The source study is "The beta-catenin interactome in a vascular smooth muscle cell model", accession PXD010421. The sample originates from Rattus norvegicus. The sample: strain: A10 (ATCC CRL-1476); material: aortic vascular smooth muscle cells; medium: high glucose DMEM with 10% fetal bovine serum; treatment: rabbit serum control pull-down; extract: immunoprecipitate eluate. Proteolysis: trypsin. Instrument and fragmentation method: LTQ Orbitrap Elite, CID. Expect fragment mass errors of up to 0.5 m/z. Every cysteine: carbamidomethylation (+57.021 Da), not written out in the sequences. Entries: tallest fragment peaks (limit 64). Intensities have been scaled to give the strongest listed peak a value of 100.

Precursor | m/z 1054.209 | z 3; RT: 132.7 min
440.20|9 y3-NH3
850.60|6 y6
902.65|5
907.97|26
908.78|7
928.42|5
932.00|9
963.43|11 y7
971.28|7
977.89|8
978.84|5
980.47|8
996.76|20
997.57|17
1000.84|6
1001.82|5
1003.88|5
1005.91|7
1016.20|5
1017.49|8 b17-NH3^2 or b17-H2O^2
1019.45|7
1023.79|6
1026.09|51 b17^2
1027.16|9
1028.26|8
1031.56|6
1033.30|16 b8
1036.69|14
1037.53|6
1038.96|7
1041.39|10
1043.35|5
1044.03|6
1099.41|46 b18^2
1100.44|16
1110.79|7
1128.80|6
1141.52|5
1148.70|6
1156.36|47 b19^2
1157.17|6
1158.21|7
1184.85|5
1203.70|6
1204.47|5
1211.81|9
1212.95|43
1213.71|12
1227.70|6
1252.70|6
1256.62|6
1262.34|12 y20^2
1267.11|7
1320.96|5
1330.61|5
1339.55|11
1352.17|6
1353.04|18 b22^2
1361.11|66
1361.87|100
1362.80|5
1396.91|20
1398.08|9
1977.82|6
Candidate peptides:
- FVSRFTQEIFAFLISLIFIYETFYK + a calcium ion in place of two protons (+37.947 Da) (site open) [40%]
- other [60%]